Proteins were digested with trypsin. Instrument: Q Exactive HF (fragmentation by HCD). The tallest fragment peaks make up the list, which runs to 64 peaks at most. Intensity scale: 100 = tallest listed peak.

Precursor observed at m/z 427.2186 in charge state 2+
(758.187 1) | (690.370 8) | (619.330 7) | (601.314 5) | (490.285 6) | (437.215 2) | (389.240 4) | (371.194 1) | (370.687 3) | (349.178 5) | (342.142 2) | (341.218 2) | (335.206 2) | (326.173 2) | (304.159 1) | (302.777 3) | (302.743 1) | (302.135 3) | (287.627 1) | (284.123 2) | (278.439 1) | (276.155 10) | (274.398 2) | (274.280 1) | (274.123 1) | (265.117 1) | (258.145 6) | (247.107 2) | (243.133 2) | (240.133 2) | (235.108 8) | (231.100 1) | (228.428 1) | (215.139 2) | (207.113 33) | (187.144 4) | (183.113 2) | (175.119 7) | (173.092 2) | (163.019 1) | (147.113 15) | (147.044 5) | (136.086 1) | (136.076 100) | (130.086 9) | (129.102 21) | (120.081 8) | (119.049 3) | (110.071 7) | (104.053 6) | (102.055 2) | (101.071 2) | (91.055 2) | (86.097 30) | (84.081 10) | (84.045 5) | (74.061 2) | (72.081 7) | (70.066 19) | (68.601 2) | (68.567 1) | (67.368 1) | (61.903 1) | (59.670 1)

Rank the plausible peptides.
YAETLEK [0.99]

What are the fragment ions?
{"147.113": "y1", "276.155": "y2", "389.240": "y3", "490.285": "y4", "619.330": "y5", "690.370": "y6", "235.108": "b2", "129.102": "y1-H2O", "130.086": "y1-NH3", "258.145": "y2-H2O", "601.314": "y5-H2O", "207.113": "a2", "187.144": "int(TL-CO)", "215.139": "int(TL)", "231.100": "int(ET)", "243.133": "int(LE)", "284.123": "int(AET-H2O)", "302.135": "int(AET)", "74.061": "Imm-T", "84.045": "Imm-E-H2O", "84.081": "Imm-K-NH3", "86.097": "Imm-L/I", "102.055": "Imm-E", "136.076": "Imm-Y"}

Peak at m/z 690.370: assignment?
Peak at m/z 690.370, assigned y6: the last 6 residues (AETLEK), charge 1+.

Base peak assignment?
The ion at m/z 136.076 is Imm-Y, corresponding to the immonium ion of tyrosine.

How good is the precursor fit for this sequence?
Error -0.3 ppm vs. calculated m/z 427.2187.

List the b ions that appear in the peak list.
b2.